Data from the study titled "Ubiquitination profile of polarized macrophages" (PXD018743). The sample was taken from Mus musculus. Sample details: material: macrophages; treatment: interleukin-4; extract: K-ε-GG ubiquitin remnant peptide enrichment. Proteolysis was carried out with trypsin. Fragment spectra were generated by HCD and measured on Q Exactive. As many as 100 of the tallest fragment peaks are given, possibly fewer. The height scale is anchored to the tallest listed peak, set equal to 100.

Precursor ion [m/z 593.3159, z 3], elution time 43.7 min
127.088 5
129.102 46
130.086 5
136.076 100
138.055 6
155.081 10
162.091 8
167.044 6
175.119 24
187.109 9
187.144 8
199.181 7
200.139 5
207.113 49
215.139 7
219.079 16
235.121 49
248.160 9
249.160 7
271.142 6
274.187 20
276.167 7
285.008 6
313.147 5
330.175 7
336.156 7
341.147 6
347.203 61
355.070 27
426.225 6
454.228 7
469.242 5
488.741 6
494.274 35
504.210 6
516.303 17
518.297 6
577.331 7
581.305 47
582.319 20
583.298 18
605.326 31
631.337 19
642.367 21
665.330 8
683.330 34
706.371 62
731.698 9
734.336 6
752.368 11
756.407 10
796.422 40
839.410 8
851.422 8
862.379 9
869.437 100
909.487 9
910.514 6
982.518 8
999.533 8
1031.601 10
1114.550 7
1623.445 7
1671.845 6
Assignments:
| m/z | ion |
|---|---|
| 518.297 | y3 +K(gg)EK |
| 605.326 | y4 +S |
| 706.371 | y5 +T |
| 869.437 | y6 +Y |
| 982.518 | y7 +L |
| 683.330 | b6 |
| 796.422 | b7 +L |
| 129.102 | y1-H2O |
| 130.086 | y1-NH3 |
| 851.422 | y6-H2O |
| 665.330 | b6-H2O |
| 187.109 | a2 |
| 341.147 | int. PEN |
| 454.228 | int. PENL |
| 469.242 | int. KPEN |
| 136.076 | immonium Y |
Putative peptide: DVKPENLLYTSK(gg)EK (confidence 90%)
Mods: a diglycine remnant of ubiquitin on K12; Monoisotopic mass: 1776.9258 Da; Mass error: +0.1 ppm; Share of listed intensity explained: 41%; Source protein: MAP kinase-activated protein kinase 3 (Mapkapk3, Q3UMW7); Position in protein: 168-181; Taxon: Mus musculus; Precursor neutral mass: 1776.926 Da; Order not shown by the fragments: D1-N6, K12-K14